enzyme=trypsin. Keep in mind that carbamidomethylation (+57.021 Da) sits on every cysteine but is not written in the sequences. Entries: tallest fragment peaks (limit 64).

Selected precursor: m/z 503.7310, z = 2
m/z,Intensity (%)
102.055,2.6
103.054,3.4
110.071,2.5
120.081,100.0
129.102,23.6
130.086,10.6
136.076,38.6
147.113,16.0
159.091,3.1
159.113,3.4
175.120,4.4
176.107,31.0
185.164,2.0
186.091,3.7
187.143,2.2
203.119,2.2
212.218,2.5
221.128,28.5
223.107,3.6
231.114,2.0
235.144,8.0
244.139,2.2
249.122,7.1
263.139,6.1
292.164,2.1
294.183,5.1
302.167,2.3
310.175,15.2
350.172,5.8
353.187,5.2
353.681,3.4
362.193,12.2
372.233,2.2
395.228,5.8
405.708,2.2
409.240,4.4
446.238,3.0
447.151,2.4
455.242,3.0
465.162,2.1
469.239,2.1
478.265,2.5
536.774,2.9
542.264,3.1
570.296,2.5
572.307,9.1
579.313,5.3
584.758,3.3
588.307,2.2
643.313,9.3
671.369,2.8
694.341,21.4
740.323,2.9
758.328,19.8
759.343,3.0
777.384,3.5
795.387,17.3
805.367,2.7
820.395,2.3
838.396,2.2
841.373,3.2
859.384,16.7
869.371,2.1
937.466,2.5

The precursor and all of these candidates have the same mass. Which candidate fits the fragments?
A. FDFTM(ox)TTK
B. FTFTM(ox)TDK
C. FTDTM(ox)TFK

Choice C (FTDTM(ox)TFK). Matched b and y ions by option: 2 for A, 4 for B and 8 for C.

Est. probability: 0.99
Fragment assignments:
Imm-F	120.081
y1-H2O	129.102
y1-NH3	130.086
y1	147.113
a2	221.128
b2-H2O	231.114
b2	249.122
y2	294.183
y3	395.228
internal TDTM(ox)	465.162
y4-CH4SO	478.265
y4	542.264
y5-CH4SO	579.313
y5	643.313
y6-CH4SO	694.341
y6-H2O	740.323
y6	758.328
y7-CH4SO	795.387
y7-H2O	841.373
y7	859.384